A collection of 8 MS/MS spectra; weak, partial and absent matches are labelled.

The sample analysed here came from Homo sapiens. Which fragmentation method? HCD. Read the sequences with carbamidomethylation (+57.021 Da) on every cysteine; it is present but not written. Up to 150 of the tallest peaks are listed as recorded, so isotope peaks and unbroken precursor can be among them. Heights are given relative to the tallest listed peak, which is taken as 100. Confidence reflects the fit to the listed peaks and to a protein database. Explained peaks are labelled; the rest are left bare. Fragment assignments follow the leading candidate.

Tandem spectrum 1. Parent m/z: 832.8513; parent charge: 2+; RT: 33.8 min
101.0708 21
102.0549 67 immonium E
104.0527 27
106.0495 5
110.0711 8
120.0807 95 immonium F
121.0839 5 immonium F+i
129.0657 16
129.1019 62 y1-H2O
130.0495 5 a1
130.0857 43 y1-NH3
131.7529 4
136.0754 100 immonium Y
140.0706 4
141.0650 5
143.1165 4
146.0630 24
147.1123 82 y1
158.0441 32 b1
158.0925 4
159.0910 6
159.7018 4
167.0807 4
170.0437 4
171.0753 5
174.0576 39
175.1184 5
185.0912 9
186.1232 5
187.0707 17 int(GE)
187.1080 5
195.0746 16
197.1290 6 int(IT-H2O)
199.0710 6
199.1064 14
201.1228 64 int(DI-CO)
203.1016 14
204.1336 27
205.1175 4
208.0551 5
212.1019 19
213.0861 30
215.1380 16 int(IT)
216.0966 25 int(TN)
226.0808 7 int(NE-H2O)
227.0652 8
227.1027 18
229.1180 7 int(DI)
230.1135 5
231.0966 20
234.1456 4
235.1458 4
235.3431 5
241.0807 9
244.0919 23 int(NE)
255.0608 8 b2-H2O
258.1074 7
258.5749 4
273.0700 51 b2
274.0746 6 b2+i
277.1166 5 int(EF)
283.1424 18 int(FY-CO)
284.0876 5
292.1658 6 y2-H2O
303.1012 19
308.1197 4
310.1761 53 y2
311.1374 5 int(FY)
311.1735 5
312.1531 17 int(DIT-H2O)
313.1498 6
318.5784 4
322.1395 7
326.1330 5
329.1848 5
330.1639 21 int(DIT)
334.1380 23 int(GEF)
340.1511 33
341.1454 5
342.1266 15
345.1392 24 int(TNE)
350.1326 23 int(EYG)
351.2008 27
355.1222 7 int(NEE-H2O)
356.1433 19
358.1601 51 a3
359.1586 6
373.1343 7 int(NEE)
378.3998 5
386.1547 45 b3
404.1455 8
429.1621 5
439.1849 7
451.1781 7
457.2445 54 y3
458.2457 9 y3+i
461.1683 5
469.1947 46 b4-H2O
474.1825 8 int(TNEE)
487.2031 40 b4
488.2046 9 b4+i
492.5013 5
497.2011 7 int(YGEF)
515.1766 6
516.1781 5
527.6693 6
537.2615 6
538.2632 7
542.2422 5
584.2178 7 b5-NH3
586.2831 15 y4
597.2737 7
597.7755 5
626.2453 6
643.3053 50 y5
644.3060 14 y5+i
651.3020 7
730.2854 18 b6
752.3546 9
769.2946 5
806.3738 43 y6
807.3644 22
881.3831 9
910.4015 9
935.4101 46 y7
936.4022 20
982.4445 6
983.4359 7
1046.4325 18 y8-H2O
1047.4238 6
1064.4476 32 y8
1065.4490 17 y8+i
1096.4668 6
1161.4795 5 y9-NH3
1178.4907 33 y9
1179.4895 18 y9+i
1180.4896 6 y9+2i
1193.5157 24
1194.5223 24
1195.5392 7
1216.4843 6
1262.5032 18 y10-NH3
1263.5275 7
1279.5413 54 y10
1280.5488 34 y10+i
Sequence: (ac)-DDITNEEYGEFYK
Confidence: 0.99
Mods: acetylation on the N-terminus; Elemental formula: C74H101N15O29; Observed mass: 1663.688 Da

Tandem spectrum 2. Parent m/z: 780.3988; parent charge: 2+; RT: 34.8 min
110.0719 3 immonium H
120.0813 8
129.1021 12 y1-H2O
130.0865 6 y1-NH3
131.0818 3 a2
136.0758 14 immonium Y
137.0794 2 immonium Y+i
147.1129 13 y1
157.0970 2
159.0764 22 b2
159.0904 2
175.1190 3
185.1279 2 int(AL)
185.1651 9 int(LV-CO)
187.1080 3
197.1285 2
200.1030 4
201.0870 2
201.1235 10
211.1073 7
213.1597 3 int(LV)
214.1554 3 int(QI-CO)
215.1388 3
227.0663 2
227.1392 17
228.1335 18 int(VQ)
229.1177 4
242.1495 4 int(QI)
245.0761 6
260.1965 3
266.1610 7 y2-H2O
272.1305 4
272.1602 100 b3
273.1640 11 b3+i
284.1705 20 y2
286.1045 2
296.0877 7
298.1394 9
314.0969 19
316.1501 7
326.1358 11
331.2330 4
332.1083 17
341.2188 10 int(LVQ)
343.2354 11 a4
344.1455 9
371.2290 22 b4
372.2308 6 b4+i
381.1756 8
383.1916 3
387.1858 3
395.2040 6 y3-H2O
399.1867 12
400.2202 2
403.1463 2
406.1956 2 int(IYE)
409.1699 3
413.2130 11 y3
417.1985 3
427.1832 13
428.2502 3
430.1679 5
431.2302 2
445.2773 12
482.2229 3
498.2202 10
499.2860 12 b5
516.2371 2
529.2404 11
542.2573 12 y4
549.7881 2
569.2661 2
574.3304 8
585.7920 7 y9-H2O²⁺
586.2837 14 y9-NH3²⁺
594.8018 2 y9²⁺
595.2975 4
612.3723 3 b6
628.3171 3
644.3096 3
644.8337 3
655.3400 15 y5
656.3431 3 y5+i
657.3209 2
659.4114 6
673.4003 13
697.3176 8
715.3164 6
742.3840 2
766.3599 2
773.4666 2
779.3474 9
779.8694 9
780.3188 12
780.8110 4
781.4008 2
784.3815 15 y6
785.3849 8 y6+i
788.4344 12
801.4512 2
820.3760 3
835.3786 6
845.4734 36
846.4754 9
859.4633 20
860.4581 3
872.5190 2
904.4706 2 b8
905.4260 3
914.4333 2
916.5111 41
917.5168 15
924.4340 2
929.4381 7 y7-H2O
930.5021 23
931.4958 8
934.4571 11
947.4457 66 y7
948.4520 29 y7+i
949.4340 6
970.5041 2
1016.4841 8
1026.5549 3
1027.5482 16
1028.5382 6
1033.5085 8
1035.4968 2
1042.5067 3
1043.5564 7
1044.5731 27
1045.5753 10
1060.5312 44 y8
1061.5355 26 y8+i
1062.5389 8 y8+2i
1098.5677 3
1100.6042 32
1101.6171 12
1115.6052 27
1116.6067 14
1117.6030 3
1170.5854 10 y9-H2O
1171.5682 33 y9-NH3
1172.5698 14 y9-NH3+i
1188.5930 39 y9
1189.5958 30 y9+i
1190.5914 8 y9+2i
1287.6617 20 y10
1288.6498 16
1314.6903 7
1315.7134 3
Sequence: SALVQIYELEEHK with an M+1 precursor
Confidence: 0.90
Mods: none; Elemental formula: C70H111N17O23; Observed mass: 1558.783 Da (M+1 peak)
Likely co-fragmented peptide: EDSLAQAGETINALK/2 at m/z 780.40, with b2 245.0761, y2 260.1965, y3 331.2330, b3 332.1083, y4 445.2773, y6 659.4114, y8 845.4734, y9 916.5111, y10 1044.5731, y11 1115.6052, y13 1315.7134

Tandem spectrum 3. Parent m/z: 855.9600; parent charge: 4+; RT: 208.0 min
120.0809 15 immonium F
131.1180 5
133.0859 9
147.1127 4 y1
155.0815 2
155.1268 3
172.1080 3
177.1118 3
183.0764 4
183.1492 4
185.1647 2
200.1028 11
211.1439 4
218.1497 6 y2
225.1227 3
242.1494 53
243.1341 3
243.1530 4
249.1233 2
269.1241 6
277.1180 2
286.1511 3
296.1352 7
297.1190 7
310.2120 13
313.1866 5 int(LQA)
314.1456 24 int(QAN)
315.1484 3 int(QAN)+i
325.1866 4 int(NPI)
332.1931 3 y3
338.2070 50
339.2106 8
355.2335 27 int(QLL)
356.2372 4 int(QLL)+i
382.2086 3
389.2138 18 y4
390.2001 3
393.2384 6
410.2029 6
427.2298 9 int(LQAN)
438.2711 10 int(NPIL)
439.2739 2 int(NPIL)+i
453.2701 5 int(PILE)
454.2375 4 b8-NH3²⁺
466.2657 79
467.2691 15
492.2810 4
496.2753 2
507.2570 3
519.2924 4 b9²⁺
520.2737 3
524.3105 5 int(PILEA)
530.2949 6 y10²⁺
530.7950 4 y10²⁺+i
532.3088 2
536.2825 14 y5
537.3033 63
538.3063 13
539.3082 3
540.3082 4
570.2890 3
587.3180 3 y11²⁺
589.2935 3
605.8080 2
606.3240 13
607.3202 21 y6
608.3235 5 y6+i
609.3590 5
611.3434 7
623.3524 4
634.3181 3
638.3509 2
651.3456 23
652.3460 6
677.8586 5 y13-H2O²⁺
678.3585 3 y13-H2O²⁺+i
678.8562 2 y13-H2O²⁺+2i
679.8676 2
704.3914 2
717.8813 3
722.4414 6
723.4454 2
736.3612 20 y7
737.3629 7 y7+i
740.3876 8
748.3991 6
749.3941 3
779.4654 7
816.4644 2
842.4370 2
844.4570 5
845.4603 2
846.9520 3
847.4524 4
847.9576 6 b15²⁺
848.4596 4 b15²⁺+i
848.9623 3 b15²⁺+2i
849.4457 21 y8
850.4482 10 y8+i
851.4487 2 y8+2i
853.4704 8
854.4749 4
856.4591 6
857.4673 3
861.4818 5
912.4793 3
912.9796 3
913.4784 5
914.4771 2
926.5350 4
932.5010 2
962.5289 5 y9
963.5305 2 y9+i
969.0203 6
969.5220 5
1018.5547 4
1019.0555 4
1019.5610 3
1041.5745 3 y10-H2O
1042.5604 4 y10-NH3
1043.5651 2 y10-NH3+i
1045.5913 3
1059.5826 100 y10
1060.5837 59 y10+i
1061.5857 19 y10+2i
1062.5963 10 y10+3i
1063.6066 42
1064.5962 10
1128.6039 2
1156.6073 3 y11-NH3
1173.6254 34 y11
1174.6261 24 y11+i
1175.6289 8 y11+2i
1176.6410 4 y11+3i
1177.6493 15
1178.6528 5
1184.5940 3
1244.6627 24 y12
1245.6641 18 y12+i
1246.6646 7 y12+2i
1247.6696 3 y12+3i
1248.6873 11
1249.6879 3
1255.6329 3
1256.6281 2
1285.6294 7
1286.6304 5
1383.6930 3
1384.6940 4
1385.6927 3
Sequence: (ac)-HKGKKDTSITGELEKQLLQANPILEAFGNAK
Confidence: 0.90
Mods: acetylation on the N-terminus; Elemental formula: C151H250N42O48; Observed mass: 3419.811 Da

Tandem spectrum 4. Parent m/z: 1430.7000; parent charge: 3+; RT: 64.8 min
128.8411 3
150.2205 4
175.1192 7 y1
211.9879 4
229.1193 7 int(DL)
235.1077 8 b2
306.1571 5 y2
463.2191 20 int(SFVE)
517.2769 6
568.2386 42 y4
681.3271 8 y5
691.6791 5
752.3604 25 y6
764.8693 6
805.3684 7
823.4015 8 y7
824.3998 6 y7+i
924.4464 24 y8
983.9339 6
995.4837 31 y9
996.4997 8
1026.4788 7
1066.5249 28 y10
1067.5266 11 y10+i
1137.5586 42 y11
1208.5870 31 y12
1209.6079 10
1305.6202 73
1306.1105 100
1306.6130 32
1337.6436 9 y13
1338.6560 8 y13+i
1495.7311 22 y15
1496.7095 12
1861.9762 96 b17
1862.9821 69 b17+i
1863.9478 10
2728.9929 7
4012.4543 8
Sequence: FSGM(ox)SQTDLSLSKVVHKSFVEVNEEGTEAAAATAAIMMMR
Confidence: 0.90
Mods: oxidation on M4; Elemental formula: C182H297N49O62S4; Observed mass: 4289.078 Da

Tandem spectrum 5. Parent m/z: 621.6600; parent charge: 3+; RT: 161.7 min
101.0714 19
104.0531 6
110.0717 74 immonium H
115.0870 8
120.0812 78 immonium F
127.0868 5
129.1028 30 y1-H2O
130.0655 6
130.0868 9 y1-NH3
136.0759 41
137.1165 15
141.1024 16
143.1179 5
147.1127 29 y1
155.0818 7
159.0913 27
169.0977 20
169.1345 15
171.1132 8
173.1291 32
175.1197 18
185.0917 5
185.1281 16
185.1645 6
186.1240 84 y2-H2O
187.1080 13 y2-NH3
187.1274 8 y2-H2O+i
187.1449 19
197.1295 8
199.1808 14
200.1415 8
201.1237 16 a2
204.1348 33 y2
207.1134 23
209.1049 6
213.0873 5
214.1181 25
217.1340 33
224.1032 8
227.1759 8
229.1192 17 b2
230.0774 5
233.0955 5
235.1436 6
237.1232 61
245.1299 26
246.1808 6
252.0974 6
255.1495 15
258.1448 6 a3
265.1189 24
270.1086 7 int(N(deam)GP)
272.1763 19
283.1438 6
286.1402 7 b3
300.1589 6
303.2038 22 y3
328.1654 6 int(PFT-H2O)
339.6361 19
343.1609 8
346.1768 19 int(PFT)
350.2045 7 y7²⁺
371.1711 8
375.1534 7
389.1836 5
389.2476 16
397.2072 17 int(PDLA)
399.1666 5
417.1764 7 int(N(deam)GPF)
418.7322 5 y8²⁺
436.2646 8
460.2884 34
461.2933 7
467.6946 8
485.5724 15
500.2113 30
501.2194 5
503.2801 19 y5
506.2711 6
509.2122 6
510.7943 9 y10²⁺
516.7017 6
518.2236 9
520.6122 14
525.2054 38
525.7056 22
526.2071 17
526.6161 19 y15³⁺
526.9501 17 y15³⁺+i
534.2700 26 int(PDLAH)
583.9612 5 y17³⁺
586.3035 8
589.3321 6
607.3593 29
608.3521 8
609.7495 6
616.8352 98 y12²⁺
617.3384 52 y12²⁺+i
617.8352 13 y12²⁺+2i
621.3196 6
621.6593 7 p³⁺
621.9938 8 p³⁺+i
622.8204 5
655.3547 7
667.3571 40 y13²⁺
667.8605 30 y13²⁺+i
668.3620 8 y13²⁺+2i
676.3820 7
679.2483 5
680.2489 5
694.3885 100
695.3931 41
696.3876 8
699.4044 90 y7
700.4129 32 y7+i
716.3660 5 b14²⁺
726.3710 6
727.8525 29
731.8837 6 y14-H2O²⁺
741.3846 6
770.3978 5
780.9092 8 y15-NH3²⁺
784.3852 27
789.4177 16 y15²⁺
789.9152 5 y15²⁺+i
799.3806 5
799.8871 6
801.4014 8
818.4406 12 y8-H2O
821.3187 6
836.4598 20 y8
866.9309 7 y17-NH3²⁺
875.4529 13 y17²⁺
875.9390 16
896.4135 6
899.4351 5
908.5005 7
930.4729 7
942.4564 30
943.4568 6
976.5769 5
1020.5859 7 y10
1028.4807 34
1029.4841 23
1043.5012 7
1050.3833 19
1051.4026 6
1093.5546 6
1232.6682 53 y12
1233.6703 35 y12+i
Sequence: IN(deam)GPFTPDLAHPVAEVGK
Confidence: 0.99
Mods: deamidation on N2; Elemental formula: C85H131N21O26; Observed mass: 1861.958 Da

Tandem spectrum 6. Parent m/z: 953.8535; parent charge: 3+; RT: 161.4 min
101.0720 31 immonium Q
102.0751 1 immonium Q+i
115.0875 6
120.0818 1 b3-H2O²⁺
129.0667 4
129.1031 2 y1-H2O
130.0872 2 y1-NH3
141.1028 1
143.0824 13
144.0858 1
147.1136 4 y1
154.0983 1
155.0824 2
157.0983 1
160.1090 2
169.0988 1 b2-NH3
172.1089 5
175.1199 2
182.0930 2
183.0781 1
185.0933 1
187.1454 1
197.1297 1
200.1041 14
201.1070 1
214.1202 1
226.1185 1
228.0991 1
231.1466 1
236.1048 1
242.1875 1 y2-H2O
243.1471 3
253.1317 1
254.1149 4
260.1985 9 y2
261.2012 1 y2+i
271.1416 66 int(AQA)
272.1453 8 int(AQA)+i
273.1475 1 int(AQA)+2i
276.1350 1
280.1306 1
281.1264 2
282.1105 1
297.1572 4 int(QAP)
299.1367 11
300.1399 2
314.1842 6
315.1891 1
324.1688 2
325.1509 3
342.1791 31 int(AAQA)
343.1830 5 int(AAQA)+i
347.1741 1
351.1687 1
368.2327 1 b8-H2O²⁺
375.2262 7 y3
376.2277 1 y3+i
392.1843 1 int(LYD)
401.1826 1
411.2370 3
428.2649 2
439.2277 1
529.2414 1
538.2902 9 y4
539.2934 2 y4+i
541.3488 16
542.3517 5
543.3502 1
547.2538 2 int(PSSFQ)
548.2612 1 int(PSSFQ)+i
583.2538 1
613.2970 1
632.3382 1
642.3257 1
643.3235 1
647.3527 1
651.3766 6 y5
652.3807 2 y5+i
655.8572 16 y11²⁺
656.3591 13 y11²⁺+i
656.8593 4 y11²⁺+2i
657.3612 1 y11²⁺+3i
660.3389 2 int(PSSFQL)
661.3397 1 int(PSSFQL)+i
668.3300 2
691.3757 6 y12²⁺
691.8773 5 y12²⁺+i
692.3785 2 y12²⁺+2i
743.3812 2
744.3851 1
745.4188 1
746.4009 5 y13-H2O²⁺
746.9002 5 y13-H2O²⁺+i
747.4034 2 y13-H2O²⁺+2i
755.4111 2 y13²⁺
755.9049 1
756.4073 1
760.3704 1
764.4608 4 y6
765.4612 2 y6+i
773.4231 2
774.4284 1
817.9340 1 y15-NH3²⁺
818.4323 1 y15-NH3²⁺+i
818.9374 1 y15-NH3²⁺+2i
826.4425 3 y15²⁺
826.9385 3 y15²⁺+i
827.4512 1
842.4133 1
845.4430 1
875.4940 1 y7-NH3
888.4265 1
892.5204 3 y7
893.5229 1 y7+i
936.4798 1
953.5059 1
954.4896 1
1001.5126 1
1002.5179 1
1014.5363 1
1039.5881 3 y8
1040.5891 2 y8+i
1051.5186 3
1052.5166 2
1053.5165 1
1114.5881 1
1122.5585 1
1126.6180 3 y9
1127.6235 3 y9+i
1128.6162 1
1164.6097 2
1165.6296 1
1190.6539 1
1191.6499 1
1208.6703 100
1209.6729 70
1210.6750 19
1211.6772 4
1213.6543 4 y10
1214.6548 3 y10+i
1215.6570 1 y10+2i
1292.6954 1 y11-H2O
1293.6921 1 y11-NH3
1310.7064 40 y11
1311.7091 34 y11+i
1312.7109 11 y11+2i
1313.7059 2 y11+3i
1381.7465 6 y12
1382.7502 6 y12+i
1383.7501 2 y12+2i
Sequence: KGALALAQAVQRAAQAPSSFQLLYDLK with an M+1 precursor
Confidence: 0.45
Alternative assignments: KGALALAQ(deam)AVQRAAQAPSSFQLLYDLK, probability 0.20; KGALALAQAVQ(deam)RAAQAPSSFQLLYDLK, probability 0.20; KGALALAQAVQRAAQ(deam)APSSFQLLYDLK, probability 0.10
Observed mass: 2858.539 Da (M+1 peak)

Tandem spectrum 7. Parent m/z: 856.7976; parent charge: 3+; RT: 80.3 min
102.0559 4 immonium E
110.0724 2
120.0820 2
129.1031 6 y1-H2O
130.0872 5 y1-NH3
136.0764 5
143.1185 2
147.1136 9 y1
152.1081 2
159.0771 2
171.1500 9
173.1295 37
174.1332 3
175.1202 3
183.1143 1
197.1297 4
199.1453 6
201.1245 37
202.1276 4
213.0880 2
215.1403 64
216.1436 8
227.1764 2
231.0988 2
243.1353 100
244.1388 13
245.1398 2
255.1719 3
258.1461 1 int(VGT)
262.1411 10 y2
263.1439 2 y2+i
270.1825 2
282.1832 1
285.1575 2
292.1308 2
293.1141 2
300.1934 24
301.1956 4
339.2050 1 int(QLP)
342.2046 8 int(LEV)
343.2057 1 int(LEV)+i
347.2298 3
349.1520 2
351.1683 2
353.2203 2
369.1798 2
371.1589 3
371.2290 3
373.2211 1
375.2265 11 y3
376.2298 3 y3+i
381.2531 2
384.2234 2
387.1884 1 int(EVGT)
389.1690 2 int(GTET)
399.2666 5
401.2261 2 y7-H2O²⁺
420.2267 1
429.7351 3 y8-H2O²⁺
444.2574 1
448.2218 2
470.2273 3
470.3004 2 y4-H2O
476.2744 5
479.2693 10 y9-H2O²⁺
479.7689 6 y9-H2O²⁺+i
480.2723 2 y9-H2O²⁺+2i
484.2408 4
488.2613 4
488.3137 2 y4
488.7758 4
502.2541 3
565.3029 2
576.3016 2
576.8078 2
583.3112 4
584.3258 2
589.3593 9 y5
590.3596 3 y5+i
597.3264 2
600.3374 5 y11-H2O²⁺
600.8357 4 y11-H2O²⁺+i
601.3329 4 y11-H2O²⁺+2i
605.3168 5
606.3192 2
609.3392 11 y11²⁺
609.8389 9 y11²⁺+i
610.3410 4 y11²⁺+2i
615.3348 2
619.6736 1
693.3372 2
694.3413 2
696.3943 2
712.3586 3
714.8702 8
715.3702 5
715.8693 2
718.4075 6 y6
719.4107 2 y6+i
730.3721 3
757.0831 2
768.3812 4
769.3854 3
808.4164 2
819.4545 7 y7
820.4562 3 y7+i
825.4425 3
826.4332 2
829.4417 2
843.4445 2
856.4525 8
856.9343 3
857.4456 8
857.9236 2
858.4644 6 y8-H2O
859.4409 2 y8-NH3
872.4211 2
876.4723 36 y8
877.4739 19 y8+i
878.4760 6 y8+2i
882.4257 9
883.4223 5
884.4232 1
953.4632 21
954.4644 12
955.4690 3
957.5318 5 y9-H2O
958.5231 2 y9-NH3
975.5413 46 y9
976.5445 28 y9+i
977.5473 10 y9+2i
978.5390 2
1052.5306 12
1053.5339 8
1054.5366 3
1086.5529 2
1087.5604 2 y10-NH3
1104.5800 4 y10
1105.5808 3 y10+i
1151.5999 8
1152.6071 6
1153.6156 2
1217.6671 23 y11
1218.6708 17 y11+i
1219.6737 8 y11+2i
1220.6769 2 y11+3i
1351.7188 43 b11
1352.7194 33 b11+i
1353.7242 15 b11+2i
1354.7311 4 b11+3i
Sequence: (carb)-RIQLPWDSVGRLEVGTETIIDK
Confidence: 0.90
Mods: carbamylation on the N-terminus; Elemental formula: C113H186N32O36; Observed mass: 2567.371 Da

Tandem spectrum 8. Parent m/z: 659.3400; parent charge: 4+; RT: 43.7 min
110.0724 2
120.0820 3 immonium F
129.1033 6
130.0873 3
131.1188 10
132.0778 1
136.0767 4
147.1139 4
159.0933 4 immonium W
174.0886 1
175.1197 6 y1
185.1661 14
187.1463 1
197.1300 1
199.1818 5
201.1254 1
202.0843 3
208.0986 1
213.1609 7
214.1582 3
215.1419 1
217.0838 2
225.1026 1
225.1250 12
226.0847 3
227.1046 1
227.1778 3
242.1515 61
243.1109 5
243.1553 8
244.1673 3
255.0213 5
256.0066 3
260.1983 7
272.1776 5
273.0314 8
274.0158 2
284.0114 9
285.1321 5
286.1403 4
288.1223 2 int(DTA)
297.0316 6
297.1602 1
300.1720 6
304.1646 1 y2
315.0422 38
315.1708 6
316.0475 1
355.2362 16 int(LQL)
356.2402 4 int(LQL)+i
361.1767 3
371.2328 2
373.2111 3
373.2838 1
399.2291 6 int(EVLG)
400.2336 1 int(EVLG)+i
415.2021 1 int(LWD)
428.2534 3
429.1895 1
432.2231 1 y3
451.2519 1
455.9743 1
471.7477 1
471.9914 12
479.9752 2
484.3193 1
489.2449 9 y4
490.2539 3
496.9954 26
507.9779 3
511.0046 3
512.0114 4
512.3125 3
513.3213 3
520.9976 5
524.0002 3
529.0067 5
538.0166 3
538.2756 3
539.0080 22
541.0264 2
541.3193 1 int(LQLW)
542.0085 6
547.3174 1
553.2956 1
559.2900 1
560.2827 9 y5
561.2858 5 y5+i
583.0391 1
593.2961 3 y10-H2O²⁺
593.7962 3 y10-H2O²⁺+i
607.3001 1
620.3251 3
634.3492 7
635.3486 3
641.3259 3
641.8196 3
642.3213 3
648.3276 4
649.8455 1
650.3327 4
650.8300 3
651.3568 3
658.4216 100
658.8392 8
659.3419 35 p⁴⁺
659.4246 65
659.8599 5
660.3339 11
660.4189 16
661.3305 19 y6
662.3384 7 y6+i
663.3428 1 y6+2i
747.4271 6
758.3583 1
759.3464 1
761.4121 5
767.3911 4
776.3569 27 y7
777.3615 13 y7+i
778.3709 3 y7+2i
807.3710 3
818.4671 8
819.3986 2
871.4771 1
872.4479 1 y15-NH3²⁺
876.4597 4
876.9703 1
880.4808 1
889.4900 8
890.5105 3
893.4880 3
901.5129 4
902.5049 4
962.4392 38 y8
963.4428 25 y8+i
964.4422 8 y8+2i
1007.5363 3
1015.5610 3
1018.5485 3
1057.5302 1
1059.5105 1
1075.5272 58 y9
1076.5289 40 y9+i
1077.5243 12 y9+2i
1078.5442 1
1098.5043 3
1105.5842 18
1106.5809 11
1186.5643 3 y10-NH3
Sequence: (carb)-ERFEVLGIPFSLQLWDTAGQER
Confidence: 0.90
Mods: carbamylation on the N-terminus; Elemental formula: C119H180N32O36; Observed mass: 2633.331 Da